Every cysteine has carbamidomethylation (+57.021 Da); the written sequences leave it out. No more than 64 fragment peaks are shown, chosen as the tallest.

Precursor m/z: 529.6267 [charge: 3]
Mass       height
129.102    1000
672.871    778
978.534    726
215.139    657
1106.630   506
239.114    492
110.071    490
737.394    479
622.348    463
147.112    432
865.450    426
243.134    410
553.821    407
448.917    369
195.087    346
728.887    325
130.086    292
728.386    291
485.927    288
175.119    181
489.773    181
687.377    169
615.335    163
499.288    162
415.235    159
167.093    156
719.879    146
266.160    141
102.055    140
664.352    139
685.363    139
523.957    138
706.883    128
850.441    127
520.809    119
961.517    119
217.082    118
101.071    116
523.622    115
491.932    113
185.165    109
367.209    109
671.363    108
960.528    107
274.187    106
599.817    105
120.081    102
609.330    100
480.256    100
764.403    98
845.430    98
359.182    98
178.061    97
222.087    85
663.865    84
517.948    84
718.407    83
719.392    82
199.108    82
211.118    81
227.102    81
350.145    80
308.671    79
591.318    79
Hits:
- IETHKLTFRENAK [99%]
Modified residues: none | Chemical formula: C70H115N21O21 | Calculated mass: 1585.8576 Da | Matched intensity: 74% | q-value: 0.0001 | Protein: Microtubule-associated protein tau (MAPT, P10636) | Protein's organism: Homo sapiens | Neutral mass: 1585.858 Da | Residues the ladder does not order: F8-N11
Peak assignments: y1 +K at 147.112 | y6 at 764.403 | y7 +T at 865.450 | y8 +L at 978.534 | y8 2+ at 489.773 | y9 +K at 1106.630 | y9 2+ at 553.821 | y10 2+ +H at 622.348 | y10 3+ at 415.235 | y11 2+ +T at 672.871 | y11 3+ at 448.917 | y12 2+ +E at 737.394 | y12 3+ at 491.932 | b2 +IE at 243.134 | b5 +THK at 609.330 | b11 2+ at 685.363 | y1-H2O at 129.102 | y1-NH3 at 130.086 | y8-H2O at 960.528 | y8-NH3 at 961.517 | y11-H2O 2+ at 663.865 | y11-NH3 2+ at 664.352 | y12-H2O 2+ at 728.386 | b5-H2O at 591.318 | a2 at 215.139 | parent-H2O 3+ at 523.622 | int. TH-CO at 211.118 | int. TH at 239.114 | int. HK at 266.160 | int. THK at 367.209 | imm E at 102.055 | imm H at 110.071 | imm F at 120.081 | parent-H2O 3+ M+1 at 523.957 | y12-H2O 2+ M+1 at 728.887

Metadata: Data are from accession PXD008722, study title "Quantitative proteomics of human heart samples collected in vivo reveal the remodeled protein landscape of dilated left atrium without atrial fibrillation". Source species: Homo sapiens. The sample: material: right atrium biopsy; clinical group: mitral valve regurgitation; fraction: 3. Cleavage enzyme: trypsin. Measured on Q Exactive (HCD).